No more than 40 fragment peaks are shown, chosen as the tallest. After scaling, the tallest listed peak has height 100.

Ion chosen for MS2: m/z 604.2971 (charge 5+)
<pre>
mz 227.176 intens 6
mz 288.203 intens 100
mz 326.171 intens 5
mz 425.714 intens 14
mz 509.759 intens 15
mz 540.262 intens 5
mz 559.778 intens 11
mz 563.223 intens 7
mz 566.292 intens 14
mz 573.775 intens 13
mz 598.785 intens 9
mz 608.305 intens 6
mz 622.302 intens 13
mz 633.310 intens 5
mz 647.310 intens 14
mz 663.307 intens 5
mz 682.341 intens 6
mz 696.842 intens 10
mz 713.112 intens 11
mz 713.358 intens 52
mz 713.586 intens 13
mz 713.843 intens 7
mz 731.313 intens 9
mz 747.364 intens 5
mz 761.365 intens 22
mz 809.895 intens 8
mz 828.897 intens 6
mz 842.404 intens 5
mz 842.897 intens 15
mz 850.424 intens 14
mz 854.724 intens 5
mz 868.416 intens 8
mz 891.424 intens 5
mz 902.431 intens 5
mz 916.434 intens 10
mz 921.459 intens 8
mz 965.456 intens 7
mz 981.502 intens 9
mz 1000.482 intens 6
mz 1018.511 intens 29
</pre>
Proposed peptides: {"APPVEHFDRQHFVEYFPAHFYDLR": "90%"}
Modifications: none
Chemical formula: C144H193N37O36
Calculated mass: 3016.4409 Da
Error: +2.7 ppm
Share of listed intensity explained: 54%
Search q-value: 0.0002
From protein: ATP synthase subunit d, mitochondrial (atp-5, Q17763)
Species: Caenorhabditis elegans
Neutral mass: 3016.449 Da
Interpreted peaks: 288.203 -> y2 | 713.358 -> y5 | 1018.511 -> y8 | 509.759 -> y8^2 | 425.714 -> y6^2 | 566.292 -> y4 | 850.424 -> y6 | 731.313 -> int. PAHFYD | 921.459 -> y7 | 563.223 -> int. HFYD | 1000.482 -> b16^2 | 326.171 -> int. PVE | 747.364 -> y17^3

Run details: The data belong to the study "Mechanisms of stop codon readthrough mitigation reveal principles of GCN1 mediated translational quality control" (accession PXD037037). The study's record names Caenorhabditis elegans and Homo sapiens. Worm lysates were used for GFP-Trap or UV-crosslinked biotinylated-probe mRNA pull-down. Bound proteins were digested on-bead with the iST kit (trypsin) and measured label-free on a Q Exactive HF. Proteolytic enzyme: trypsin. Mass spectrometer: Q Exactive HF. Fragmentation method: HCD.